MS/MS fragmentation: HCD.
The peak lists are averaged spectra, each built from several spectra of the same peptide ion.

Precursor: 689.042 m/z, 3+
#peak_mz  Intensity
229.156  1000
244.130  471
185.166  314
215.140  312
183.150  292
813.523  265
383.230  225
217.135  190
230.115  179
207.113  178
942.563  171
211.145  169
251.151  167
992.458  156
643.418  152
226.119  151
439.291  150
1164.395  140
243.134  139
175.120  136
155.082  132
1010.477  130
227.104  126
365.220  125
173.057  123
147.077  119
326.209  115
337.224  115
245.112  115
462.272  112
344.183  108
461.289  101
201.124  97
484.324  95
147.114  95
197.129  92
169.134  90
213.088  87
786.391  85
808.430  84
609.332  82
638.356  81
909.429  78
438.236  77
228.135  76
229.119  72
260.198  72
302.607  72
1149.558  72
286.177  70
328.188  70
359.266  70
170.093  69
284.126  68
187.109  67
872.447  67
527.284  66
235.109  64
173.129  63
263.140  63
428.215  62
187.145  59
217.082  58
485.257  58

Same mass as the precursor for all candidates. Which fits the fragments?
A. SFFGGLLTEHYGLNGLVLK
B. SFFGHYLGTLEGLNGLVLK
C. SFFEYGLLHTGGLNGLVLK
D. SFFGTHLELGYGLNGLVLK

(B)

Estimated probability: 99%
Ion assignments:
  147.114 y1
  207.113 a2
  235.109 b2
  260.198 y2
  359.266 y3
  643.418 y6
  813.523 y8
  909.429 b8
  942.563 y9
  992.458 b9-H2O
  1010.477 b9